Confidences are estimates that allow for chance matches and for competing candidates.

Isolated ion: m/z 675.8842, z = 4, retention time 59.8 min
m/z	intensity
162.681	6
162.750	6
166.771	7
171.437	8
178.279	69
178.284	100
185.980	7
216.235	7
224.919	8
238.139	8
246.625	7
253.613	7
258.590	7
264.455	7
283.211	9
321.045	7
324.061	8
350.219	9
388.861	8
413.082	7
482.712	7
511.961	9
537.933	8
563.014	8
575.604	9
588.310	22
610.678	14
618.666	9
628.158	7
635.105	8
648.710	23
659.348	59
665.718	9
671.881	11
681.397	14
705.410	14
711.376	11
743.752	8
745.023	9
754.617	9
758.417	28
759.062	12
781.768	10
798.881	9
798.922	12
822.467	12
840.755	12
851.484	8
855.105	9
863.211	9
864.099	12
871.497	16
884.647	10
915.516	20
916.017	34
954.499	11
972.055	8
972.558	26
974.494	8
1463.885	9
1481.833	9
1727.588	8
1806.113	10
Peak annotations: y6 659.35, b16 2+ isotope 916.02, y7 758.42, y5 588.31, b16 2+ 915.52, y8 871.50, b16 3+ 610.68, b18 3+ 681.40, b3 350.22, b17 2+ 972.06, b15 2+ 851.48
Sequence: VHINILEIKRADLDAQLVADNIAR
Reliability: good
PTMs: none; Elemental formula: C118H202N36O36; Theoretical neutral mass: 2699.5082 Da; Precursor mass error: -0.2 ppm; Bond coverage: 6 of 23; Precursor neutral mass: 2699.508 Da; Stretches of unproven order: V1-I3, N4-A15, D20-R24

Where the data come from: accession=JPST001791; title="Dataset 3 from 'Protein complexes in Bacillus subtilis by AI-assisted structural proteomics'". Derived from Bacillus subtilis subsp. subtilis str. 168. Experimental condition: strain: 168; material: cells, soluble proteome; treatment: in-cell crosslinking with DSSO; extract: crosslinked peptides enriched by cation exchange and size exclusion chromatography. The digesting enzyme was trypsin. The spectra were recorded on Orbitrap Fusion Lumos.